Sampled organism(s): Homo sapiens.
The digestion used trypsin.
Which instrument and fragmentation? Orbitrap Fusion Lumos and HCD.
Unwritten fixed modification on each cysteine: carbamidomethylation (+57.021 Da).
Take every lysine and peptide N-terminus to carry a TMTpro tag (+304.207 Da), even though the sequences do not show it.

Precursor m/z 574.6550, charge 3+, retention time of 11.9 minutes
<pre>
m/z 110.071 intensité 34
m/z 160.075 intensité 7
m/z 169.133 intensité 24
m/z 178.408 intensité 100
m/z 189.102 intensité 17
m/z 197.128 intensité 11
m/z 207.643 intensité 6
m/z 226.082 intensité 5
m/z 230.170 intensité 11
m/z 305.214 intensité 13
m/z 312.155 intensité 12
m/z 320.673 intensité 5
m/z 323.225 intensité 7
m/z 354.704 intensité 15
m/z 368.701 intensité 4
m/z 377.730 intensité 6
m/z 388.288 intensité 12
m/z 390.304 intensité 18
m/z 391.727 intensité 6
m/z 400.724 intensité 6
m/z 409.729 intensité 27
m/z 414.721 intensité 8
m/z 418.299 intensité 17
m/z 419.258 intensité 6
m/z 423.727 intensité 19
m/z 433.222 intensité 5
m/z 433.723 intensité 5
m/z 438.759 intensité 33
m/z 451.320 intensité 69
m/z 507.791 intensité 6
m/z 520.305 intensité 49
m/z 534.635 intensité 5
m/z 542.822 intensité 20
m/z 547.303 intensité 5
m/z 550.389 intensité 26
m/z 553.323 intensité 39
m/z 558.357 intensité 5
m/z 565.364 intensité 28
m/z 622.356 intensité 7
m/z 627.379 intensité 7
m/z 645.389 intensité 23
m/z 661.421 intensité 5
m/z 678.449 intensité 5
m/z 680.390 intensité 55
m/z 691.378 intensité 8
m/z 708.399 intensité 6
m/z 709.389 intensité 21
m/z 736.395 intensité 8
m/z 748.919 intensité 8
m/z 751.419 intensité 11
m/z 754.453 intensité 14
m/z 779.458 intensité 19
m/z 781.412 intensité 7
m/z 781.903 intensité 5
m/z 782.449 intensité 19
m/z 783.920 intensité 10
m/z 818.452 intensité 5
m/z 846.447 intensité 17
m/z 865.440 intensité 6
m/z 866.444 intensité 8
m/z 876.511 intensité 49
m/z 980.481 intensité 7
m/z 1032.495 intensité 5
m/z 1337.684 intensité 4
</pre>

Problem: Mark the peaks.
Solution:
110.071 immonium H
305.214 intact tag
312.155 internal PVD
390.304 a1+
414.721 b5-H2O++
418.299 b1+
423.727 b5++
438.759 y5++
451.320 y1+
553.323 p-CH4SO+++
558.357 b3-CH4SO+
565.364 y2+
622.356 b3+
645.389 b4-CH4SO+
680.390 y3+
691.378 b4-H2O+
709.389 b4+
779.458 y4+
782.449 b5-CH4SO+
818.452 a5+
846.447 b5+
876.511 y5+

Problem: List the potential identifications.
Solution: IM(ox)GSHPVDNK (confidence 0.99)

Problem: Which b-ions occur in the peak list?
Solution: b1, b3, b4 and b5.

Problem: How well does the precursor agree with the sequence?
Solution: Calculated m/z: 574.6549; error: +0.3 ppm.